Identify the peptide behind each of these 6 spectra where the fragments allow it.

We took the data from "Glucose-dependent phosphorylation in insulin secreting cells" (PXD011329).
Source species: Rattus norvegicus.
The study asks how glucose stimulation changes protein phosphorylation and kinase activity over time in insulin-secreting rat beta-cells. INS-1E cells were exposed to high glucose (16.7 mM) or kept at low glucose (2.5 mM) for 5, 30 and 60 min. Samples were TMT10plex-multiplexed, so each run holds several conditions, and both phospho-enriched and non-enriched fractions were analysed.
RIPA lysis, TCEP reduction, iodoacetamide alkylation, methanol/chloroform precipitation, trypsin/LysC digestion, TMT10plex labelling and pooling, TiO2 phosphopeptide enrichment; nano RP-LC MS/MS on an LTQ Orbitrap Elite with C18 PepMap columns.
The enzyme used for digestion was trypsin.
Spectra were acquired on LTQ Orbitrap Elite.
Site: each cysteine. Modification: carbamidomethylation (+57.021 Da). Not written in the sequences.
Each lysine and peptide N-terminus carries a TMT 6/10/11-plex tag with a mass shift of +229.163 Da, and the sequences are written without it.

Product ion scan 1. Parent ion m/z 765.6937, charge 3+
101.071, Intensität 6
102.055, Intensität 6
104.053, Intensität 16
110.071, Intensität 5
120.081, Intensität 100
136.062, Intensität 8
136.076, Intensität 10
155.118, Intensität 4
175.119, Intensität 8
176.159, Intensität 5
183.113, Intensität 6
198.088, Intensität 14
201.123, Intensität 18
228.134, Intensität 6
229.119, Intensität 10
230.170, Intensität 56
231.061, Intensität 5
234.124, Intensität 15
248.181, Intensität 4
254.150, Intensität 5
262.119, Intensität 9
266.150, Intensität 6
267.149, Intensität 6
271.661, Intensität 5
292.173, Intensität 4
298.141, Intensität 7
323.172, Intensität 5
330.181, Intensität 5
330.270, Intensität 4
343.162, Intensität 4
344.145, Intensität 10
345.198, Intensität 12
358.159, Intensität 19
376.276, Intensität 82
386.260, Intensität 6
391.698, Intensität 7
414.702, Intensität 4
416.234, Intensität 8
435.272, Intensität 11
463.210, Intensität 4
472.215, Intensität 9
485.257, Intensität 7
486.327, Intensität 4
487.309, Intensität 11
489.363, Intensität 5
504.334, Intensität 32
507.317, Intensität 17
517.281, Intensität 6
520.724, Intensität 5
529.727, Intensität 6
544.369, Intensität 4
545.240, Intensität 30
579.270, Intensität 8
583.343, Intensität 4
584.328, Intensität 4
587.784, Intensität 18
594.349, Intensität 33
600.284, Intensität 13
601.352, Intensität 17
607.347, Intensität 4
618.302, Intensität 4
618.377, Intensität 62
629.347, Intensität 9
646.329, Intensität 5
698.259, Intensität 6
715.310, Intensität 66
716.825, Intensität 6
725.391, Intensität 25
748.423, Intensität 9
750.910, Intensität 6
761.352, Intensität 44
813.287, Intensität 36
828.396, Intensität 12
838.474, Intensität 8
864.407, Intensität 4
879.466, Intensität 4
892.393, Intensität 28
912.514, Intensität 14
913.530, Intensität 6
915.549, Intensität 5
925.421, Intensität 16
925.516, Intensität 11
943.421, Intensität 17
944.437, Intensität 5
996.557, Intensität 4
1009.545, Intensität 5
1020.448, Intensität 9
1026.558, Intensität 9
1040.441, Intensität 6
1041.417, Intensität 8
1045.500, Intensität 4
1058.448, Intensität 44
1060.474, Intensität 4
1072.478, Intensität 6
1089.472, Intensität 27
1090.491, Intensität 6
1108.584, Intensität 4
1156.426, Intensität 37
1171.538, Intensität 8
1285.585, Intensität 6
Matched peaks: y1 +K = 376.276, y2 +Q = 504.334, y3 +N = 618.377, y5 +FF = 912.514, y6 +N = 1026.558, b1 +D = 345.198, b2 +A = 416.234, b4 +S[+79.9663]D = 698.259, b5 +D = 813.287, b8 +LDD = 1156.426, y2-H2O = 486.327, y2-NH3 = 487.309, y3-NH3 = 601.352, y4-NH3 = 748.423, b3-H3PO4 = 485.257, b4-H3PO4 = 600.284, b5-H3PO4 = 715.310, b6-H3PO4 = 828.396, b7-H3PO4 = 943.421, b8-H3PO4 = 1058.448, b9-H3PO4 = 1171.538, b10-H3PO4 = 1285.585, internal DL-CO = 201.123, internal LN = 228.134, internal DL = 229.119, internal DD = 231.061, internal NF-CO = 234.124, internal NF = 262.119, internal DLN = 343.162, internal DDL = 344.145, imm. Q = 101.071, imm. F = 120.081, whole tag = 230.170
Leading candidate: DAS[+79.9663]DDLDDLNFFNQK
How sure: 0.99
Calculated mass: 2294.0510 Da | Protein: Eukaryotic translation initiation factor 2 subunit 2 (Eif2s2, A6KI11) | Position in protein: 65-79 | Species: Rattus norvegicus | Measured neutral mass: 2294.059 Da | Order not shown by the fragments: S3-D4, L6-D8

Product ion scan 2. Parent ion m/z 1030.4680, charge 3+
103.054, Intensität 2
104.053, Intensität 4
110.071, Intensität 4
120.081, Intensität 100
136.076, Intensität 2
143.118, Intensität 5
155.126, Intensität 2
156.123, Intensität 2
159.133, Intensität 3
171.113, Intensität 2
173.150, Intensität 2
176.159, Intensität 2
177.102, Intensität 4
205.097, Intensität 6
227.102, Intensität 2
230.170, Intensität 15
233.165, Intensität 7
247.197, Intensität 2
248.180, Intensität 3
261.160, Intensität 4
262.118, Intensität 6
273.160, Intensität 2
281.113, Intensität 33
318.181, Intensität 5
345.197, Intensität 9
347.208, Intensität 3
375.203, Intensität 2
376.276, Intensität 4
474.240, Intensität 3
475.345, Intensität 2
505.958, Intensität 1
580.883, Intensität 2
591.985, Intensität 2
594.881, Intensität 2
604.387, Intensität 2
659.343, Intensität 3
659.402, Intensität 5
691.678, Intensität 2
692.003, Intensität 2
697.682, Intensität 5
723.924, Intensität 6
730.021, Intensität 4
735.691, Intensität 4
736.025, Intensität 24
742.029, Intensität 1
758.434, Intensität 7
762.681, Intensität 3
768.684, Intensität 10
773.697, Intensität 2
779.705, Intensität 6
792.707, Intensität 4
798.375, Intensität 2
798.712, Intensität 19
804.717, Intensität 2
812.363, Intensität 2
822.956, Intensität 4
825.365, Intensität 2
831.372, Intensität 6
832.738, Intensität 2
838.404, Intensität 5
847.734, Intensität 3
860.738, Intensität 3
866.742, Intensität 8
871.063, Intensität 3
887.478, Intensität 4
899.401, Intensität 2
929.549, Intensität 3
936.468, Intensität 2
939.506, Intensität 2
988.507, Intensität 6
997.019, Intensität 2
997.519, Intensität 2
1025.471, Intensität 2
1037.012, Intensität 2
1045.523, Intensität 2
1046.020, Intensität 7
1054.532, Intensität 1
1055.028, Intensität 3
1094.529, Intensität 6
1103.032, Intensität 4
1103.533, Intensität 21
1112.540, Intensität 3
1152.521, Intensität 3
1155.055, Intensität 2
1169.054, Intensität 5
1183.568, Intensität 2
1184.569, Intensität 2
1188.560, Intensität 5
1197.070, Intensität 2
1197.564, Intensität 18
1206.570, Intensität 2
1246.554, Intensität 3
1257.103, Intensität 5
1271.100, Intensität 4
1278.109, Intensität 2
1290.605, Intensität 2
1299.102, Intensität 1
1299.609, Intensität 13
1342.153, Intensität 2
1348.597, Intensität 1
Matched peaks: y2 +FD = 281.113, b1 +D = 345.197, b2 +E = 474.240, b4++ +KK = 594.881, b5++ +E = 659.402, b6++ +E = 723.924, b9++ +S[+79.9663]EE = 936.468, b13++ = 1152.521, b15++ +MG = 1246.554, b17++ +FG = 1348.597, b7-H3PO4++ = 758.434, b8-H3PO4++ = 822.956, b9-H3PO4++ = 887.478, b11-H3PO4++ = 988.507, b12-H3PO4++ = 1046.020, b13-H3PO4++ = 1103.533, b14-H3PO4++ = 1169.054, b15-H3PO4++ = 1197.564, b16-H3PO4++ = 1271.100, b17-H3PO4++ = 1299.609, internal GL-CO = 143.118, internal GL = 171.113, internal GF-CO = 177.102, internal GF = 205.097, internal LF-CO = 233.165, internal LF = 261.160, internal GFG = 262.118, internal FGL = 318.181, internal GFGL = 375.203, imm. M = 104.053, imm. F = 120.081, whole tag = 230.170
Leading candidate: DEKKEES[+79.9663]EESDDDMGFGLFD
How sure: 0.99
Calculated mass: 3088.3717 Da | Protein: Large ribosomal subunit protein P2 (Rplp2, P02401) | Position in protein: 96-115 | Species: Rattus norvegicus | Measured neutral mass: 3088.382 Da | Order not shown by the fragments: S7-E9, S10-D13, M14-G15, F16-G17, F19-D20

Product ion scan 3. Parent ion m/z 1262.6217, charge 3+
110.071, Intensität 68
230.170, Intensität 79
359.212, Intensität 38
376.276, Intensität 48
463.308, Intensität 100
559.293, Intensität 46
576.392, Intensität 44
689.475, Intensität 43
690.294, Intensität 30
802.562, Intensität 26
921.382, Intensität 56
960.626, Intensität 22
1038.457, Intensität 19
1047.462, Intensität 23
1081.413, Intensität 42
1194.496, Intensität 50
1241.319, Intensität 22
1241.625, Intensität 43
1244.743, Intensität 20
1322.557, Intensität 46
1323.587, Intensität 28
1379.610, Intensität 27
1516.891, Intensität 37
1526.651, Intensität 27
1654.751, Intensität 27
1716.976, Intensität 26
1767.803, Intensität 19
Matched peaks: y1 +K = 376.276, y2 +S = 463.308, y3 +I = 576.392, y4 +L = 689.475, y5 +L = 802.562, y7 +GT = 960.626, b1 +E = 359.212, b3 +AE = 559.293, b6 +SCD = 921.382, b7 +C = 1081.413, b8 +L = 1194.496, b9 +Q = 1322.557, b11 +GF = 1526.651, b13 +QL = 1767.803, y11-CH4SO = 1244.743, y17-CH4SO = 1716.976, b16-NH3++ = 1038.457, imm. H = 110.071, whole tag = 230.170
Leading candidate: EAESCDCLQGFQLTHSLGGGTGSGM[+15.9949]GTLLISK
How sure: 0.90
Calculated mass: 3784.8476 Da | Measured neutral mass: 3784.843 Da | Order not shown by the fragments: A2-E3, S4-D6, G10-F11, Q12-L13, T14-M25, G26-T27

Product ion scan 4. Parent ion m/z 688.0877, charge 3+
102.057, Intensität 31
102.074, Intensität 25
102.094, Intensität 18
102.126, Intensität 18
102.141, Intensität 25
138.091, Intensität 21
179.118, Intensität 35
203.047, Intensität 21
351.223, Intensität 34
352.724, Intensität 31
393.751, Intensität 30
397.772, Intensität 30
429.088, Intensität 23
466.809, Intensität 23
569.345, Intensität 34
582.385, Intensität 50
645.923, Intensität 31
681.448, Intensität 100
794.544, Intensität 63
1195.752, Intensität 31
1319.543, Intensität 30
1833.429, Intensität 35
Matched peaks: y5 = 569.345, b4 = 582.385, b5 +V = 681.448, b6 +L = 794.544
Leading candidate: LAPAVLLSGLTEVPVPTR
How sure: 0.60
Measured neutral mass: 2061.241 Da

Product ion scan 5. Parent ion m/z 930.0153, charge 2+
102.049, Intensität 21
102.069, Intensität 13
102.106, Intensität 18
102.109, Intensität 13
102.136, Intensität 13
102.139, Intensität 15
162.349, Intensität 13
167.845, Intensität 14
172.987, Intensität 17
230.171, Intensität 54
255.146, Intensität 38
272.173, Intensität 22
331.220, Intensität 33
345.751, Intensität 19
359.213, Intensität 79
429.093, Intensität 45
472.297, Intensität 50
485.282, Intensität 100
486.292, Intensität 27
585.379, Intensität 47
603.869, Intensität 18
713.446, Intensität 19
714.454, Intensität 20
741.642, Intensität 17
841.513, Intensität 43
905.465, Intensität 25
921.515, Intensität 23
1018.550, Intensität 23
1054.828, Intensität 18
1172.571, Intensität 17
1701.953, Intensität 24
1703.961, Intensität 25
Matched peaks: y2 +PR = 272.173, y4 +NV = 485.282, y8 = 905.465, y9 +I = 1018.550, b1 +E = 359.213, b2 +L = 472.297, b3 +L = 585.379, b4 +Q = 713.446, b5 +Q = 841.513, y2-NH3 = 255.146, a1 = 331.220, p-NH3++ = 921.515, whole tag = 230.171
Leading candidate: ELLQQISAFDNVPR
How sure: 0.99
Calculated mass: 1858.0152 Da | Protein: Cell growth-regulating nucleolar protein (Lyar, Q6AYK5) | Position in protein: 96-109 | Species: Rattus norvegicus | Measured neutral mass: 1858.016 Da | Order not shown by the fragments: S7-D10, N11-V12, P13-R14

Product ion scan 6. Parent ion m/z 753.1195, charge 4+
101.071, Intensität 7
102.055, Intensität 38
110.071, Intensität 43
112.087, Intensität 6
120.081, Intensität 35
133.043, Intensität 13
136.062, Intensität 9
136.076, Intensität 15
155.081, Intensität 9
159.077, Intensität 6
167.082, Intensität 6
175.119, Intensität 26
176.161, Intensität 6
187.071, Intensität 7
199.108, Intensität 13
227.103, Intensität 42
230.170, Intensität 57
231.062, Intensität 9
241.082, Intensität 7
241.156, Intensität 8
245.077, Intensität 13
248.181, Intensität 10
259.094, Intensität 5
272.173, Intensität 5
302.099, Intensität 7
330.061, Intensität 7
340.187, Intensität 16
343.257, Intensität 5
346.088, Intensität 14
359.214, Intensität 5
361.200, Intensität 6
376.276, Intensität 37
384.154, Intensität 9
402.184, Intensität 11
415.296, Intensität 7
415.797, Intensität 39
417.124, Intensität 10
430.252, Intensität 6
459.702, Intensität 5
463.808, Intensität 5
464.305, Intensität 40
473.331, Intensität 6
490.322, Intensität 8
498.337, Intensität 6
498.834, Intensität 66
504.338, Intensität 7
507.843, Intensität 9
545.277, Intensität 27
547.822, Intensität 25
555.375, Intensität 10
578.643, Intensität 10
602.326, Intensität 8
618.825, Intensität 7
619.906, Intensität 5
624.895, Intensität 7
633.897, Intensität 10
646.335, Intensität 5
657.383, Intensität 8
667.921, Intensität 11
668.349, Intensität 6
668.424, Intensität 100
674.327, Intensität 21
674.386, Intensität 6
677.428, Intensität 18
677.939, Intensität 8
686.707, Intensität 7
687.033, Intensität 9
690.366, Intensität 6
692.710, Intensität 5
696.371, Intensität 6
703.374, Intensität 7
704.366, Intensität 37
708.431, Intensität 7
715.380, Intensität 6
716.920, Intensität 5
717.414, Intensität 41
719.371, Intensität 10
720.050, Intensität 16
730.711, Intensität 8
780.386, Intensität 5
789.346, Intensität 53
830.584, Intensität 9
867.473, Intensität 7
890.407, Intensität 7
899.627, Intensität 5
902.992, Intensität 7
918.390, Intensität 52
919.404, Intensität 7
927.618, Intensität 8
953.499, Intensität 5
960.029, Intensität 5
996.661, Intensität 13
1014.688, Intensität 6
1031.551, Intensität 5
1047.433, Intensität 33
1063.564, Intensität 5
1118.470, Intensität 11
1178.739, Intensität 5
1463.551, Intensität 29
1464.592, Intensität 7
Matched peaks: y1 +K = 376.276, y3 +PK = 830.584, y3++ = 415.797, y5++ +PS[+79.9663] = 547.822, y8++ +PEL = 717.414, b1 +E = 359.214, b2 +A = 430.252, b3 +D = 545.277, b5 +ED = 789.346, b6 +E = 918.390, b7 +E = 1047.433, b8 +A = 1118.470, b11 +DDD = 1463.551, y5-H3PO4 = 996.661, y5-H3PO4++ = 498.834, y6-H3PO4++ = 555.375, y8-H3PO4++ = 668.424, internal ADD = 302.099, internal IPE = 340.187, internal DDD = 346.088, internal ADDD = 417.124, internal PS[+79.9663]PK = 719.371, imm. E = 102.055, whole tag = 230.170
Leading candidate: EADEDEEADDDIPELPS[+79.9663]PKK
How sure: 0.99
Calculated mass: 3008.4360 Da | Protein: DNA (cytosine-5)-methyltransferase 1 (Dnmt1, Q9Z330) | Position in protein: 702-721 | Species: Rattus norvegicus | Measured neutral mass: 3008.449 Da | Order not shown by the fragments: E4-D5, P13-L15, P16-S17, P18-K19